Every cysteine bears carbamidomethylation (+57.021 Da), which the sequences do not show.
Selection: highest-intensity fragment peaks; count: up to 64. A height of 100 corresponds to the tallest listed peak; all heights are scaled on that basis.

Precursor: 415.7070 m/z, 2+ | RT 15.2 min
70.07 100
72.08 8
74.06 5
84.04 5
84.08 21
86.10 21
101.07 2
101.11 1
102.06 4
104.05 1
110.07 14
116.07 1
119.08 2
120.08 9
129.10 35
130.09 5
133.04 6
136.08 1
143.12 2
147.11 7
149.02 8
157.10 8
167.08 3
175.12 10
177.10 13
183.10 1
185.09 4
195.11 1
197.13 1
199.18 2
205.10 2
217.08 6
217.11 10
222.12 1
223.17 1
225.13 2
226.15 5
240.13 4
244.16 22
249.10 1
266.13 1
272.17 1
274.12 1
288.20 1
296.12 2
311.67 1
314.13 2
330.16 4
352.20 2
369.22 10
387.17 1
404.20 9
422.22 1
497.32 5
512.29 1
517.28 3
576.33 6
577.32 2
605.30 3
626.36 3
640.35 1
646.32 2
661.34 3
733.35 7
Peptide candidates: {"PSEICPK": "99%"}
Mods: only the fixed ones; Elemental formula: C35H59N9O12S; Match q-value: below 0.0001; Source protein: Putative crp1/csrp1/crip1 (G4VJG3); Precursor neutral mass: 829.399 Da
Fragment assignments: 70.07 = P immonium | 84.04 = E-H2O immonium | 84.08 = K-NH3 immonium | 86.10 = L/I immonium | 101.11 = K immonium | 102.06 = E immonium | 129.10 = y1-H2O | 130.09 = y1-NH3 | 133.04 = C(cam) immonium | 147.11 = y1 | 157.10 = a2 | 167.08 = b2-H2O | 185.09 = b2 | 217.08 = internal SE | 226.15 = y2-H2O | 244.16 = y2 | 274.12 = internal IC | 296.12 = b3-H2O | 314.13 = b3 | 330.16 = internal SEI | 387.17 = y3-NH3 | 404.20 = y3 | 517.28 = y4 | 646.32 = y5 | 733.35 = y6

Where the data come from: Species of origin: Schistosoma mansoni. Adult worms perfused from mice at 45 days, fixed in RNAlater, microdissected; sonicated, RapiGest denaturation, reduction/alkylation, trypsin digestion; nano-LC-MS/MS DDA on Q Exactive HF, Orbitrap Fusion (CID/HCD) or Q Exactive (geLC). The sample: material: male posterior third (back end); time: adult, 45 days after mouse infection; sex: male. Proteolysis was carried out with trypsin.